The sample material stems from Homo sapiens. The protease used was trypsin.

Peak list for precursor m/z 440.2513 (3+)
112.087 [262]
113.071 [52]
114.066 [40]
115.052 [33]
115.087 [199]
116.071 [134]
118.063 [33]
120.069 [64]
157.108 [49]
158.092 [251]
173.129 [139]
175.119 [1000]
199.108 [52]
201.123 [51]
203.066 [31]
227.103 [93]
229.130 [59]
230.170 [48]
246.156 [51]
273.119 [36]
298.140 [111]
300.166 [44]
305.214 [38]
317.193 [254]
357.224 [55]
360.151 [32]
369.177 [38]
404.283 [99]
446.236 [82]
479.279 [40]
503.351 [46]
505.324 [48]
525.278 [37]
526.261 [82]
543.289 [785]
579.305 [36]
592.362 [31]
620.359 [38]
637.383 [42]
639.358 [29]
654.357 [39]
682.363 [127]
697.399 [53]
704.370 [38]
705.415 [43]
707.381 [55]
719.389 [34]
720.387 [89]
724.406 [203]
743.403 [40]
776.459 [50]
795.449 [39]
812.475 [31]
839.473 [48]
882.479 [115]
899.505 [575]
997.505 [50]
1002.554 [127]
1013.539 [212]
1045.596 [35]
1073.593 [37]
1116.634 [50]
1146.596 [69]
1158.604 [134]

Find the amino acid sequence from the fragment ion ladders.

The precursor's neutral mass is 1317.732 Da, given m/z 440.2513 and charge 3+.

y ions in order from the C-terminus, measured from water plus a proton (19.018):
y1 175.119: +156.101 = R
y2 246.156: +71.037 = A
y3 317.193: +71.037 = A
y4 446.236: +129.043 = E
y5 543.289: +97.053 = P
y7 812.475: +269.186 = tentatively L/I + R, order unknown
y8 899.505: +87.030 = S
MH+ exceeds the last y ion by 419.23, corresponding to D with the terminal +304.21

Starting from a proton (1.007), the b series reads from the N-terminus:
b 620.359: +619.352 = an open gap
b 776.459: +156.100 = R
b 1002.554: +226.095 = tentatively E + P, order unknown
b 1073.593: +71.039 = A
Last b ion to whole peptide (MH+, less water): 227.14 = tentatively A + R, or L/I + N, or Q + V, order unknown

Between the cleavages of b 620.359 and y 812.475, by the precursor mass: 113.09 = L/I

It matches (+304.21)-DSLRPEAAR, which is 1317.733 Da by calculation. Caveat: nothing in these steps tells L from I.

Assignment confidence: 0.99
Ion assignments:
mz,ion
112.087,immonium R-NH3
157.108,y_1-H2O
158.092,y_1-NH3
173.129,internal-SL-CO
175.119,y_1
199.108,internal-PE-CO
201.123,internal-SL
227.103,internal-PE
229.130,y_2-NH3
246.156,y_2
298.140,internal-PEA
300.166,y_3-NH3
305.214,whole tag
317.193,y_3
357.224,internal-SLR
369.177,internal-PEAA
446.236,y_4
479.279,a_2
525.278,y_5-H2O
526.261,y_5-NH3
543.289,y_5
592.362,a_3
620.359,b_3
682.363,y_6-NH3
776.459,b_4
795.449,y_7-NH3
812.475,y_7
882.479,y_8-NH3
899.505,y_8
1002.554,b_6
1045.596,a_7
1073.593,b_7